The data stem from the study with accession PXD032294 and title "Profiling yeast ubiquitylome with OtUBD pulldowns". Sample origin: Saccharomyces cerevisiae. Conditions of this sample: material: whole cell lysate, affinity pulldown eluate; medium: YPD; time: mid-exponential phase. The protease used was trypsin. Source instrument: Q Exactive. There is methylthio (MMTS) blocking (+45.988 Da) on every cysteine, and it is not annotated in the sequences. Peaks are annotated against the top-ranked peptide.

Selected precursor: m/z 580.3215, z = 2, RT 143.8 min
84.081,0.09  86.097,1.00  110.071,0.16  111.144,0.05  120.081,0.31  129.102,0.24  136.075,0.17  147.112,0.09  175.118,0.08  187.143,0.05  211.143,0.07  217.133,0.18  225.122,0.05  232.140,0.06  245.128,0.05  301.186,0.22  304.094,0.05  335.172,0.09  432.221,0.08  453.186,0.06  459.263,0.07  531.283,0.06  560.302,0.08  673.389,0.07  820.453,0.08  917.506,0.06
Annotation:
y1 +K 147.112
y3 +PG 301.186
y6 +TSA 560.302
y7 +L 673.389
y8 +F 820.453
y9 +P 917.506
y1-H2O 129.102
b2-H2O 225.122
int. LP 211.143
int. PF-CO 217.133
int. PF 245.128
immonium K-NH3 84.081
immonium L/I 86.097
immonium F 120.081
Shortlist: {"[Acetyl]-SLPFLTSAPGK": 0.99}
Chemical formula: C54H86N12O16; Calculated mass: 1158.6285 Da; Precursor error: -0.0 ppm; Explained intensity: 73%; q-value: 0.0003; Protein: Mevalonate kinase (ERG12, P07277); Residues: 2-12; Organism: Saccharomyces cerevisiae; Precursor neutral mass: 1158.628 Da; Residues the ladder does not order: S1-L2, T6-A8, P9-G10